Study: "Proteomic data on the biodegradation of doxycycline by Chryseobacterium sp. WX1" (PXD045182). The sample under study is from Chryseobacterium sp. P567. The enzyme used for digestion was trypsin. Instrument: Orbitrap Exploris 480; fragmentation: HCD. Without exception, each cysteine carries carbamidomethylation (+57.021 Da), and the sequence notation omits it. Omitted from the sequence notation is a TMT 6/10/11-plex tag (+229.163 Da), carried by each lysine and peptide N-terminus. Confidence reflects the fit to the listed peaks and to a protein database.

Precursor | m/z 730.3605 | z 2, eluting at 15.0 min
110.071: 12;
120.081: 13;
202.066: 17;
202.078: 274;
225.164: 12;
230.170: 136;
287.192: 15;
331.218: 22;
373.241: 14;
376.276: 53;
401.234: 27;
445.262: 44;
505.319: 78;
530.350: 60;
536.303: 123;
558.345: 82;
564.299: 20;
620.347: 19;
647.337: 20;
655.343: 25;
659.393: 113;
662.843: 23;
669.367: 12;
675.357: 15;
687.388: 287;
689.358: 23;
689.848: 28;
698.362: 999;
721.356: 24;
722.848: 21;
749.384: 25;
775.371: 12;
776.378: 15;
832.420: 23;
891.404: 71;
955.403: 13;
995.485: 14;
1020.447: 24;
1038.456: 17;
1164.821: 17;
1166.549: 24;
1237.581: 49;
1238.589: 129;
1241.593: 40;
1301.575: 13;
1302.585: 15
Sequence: GNYM[Oxidation]EDEK
How sure: 90%
Other possibilities: n/a
Chemical formula: C56[13C]8H100N12[15N]2O22S; Calculated monoisotopic mass: 1458.7066 Da; Bonds covered: 7 of 7; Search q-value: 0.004; Residues whose order the peaks leave open: none
Ion assignments: prec-CH4SO++ (698.362); intact tag (230.170); a3 (536.303); y2 (505.319); b6-CH4SO (891.404); y1 (376.276); b2 (401.234); y4 (749.384); prec-H2O++ (721.356); b7-CH4SO (1020.447); y5-CH4SO (832.420); b4-CH4SO (647.337); b3 (564.299); y3 (620.347); b5-CH4SO (776.378); b1 (287.192); y6-CH4SO (995.485); a2 (373.241); b6 (955.403)